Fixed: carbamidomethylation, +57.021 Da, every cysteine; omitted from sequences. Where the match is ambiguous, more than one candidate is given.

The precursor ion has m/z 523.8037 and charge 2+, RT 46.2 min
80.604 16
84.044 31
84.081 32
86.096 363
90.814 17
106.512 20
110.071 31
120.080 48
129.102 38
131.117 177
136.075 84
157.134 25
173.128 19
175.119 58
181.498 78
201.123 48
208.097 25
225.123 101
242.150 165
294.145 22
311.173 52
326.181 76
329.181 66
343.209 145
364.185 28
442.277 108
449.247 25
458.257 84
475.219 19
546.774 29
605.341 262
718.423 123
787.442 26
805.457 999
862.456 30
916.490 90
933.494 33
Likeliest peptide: LQSLYVPAR 0.99
Modifications: none; Backbone bonds with an ion: 5 of 8; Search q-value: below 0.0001; From protein: PGAP1 family protein (TGME49_205040, S8GDV6); Taxon: Toxoplasma gondii; Neutral mass: 1045.593 Da; Order taken from the database: L1-Q2, L4-Y5, P7-A8
Peak assignments: Imm-Q-NH3 at 84.04, Imm-L/I at 86.10, Imm-Y at 136.08, internal SL-CO at 173.13, y1 at 175.12, internal SL at 201.12, b2-NH3 at 225.12, b2 at 242.15, b3-H2O at 311.17, y3-NH3 at 326.18, b3 at 329.18, y3 at 343.21, internal SLY at 364.19, y4 at 442.28, y8-H2O^2+ at 458.26, y6 at 718.42, y7-H2O at 787.44, y7 at 805.46, y8-NH3 at 916.49

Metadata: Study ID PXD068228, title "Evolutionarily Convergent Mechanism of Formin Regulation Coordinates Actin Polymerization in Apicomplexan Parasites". Organism: Toxoplasma gondii ME49. Enzyme used for proteolysis: trypsin. The instrument used was Orbitrap Eclipse.